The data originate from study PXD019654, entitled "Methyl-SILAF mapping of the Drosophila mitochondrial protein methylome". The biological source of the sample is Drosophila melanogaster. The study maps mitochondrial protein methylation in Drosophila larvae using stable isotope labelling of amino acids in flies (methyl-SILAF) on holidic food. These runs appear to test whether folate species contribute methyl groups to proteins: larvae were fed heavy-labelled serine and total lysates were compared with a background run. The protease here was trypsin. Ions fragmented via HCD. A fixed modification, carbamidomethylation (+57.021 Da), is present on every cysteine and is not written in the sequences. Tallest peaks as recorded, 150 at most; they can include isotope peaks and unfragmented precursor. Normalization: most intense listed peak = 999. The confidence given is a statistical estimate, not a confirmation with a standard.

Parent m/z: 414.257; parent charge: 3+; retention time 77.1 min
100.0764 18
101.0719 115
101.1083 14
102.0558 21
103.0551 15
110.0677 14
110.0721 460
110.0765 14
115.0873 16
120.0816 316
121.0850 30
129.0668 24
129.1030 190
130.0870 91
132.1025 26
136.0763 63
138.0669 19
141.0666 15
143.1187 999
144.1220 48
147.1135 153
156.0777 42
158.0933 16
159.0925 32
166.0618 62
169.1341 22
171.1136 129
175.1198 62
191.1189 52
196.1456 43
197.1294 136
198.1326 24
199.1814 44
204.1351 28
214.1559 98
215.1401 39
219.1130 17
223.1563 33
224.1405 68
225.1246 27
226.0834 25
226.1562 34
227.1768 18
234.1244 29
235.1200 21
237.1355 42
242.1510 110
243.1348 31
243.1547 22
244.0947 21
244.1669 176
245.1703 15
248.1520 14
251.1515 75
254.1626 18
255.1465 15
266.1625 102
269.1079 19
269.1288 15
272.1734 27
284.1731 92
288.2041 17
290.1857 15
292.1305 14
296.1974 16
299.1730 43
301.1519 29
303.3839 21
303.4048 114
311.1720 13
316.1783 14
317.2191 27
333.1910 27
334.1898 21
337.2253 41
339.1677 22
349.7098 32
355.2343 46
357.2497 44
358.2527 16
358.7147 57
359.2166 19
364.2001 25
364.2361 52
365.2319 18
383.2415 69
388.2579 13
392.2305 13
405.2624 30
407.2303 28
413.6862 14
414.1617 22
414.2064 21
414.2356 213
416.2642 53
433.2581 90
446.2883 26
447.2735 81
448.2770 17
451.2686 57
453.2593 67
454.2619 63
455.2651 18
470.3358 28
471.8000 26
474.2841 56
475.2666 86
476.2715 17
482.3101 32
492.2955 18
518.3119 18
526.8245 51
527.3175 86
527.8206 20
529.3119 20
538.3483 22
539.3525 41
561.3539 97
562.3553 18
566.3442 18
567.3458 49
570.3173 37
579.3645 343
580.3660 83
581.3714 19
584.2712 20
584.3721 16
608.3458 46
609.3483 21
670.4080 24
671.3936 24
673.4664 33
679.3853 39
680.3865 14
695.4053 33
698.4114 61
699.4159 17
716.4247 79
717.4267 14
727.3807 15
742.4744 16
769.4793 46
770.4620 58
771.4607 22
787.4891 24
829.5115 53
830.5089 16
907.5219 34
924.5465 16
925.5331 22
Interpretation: GIQLIHPVVHK - very high, 99%
Modified residues: none
Matched intensity: 46%
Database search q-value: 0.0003
Protein: GH04973p (Dmel\CG10194, Q9VIV6)
Residues: 266-276
Taxon: Drosophila melanogaster
Observed mass: 1239.749 Da
Ion assignments:
imm. Q 101.0719
imm. K 101.1083
imm. H 110.0721
y(1)-H2O 129.1030
y(1)-NH3 130.0870
a(2) 143.1187
a(2) isotope 144.1220
y(1) 147.1135
b(2) 171.1136
y(2)-H2O 266.1625
y(2) 284.1731
y(5)++ 290.1857
int. PVV 296.1974
b(3) 299.1730
int. HPV 334.1898
int. IQL 355.2343
y(6)++ 358.7147
y(6)++ isotope 359.2166
int. LIH 364.2361
y(3)-H2O 365.2319
y(3) 383.2415
int. HPVV 433.2581
int. IHPV 447.2735
int. IHPV isotope 448.2770
y(8)++ 471.8000
y(4) 482.3101
int. QLIH 492.2955
y(9)-NH3++ 527.3175
y(9)-NH3++ isotope 527.8206
y(5) 579.3645
y(5) isotope 580.3660
y(5) 2nd isotope 581.3714
y(6) 716.4247
y(6) isotope 717.4267
y(7) 829.5115
y(7) isotope 830.5089